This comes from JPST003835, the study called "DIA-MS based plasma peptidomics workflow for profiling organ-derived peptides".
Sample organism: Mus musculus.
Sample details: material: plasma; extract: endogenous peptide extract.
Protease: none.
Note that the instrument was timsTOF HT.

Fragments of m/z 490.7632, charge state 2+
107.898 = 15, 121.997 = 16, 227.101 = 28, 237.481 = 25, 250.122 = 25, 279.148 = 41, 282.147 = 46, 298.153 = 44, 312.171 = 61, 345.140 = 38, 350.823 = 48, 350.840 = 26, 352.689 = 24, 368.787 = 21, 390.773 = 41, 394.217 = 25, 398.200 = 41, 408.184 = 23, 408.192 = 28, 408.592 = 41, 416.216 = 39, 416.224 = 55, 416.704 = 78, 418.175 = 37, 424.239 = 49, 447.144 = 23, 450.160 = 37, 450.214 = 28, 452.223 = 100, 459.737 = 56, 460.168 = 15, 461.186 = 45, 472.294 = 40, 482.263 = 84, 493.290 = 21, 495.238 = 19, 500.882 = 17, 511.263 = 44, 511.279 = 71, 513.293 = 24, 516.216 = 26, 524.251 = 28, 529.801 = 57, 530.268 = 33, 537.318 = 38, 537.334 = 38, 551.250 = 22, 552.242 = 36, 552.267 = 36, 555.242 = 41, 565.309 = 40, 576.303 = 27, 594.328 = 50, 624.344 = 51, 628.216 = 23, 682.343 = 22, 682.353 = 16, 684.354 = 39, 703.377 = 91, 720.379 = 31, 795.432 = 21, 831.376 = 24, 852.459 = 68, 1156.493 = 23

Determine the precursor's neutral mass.
The expression (m/z − 1.00728) × 2 evaluates to 979.512 Da.

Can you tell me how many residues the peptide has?
Length: 9 residues.

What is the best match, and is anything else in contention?
QGLGNLHEL
Assignment confidence: 99%
Next best: none in contention

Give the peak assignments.
b3-NH3 282.147; y3 398.200; b8-H2O^2+ 416.216; b8-NH3^2+ 416.704; b5-H2O 452.223; y4 511.279; b6-H2O 565.309; y6 682.353; b7 720.379; y7 795.432; y8 852.459

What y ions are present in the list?
y3, y4, y6, y7 and y8.

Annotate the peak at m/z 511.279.
m/z 511.279 corresponds to y4, i.e. the last 4 residues (LHEL), charge 1+.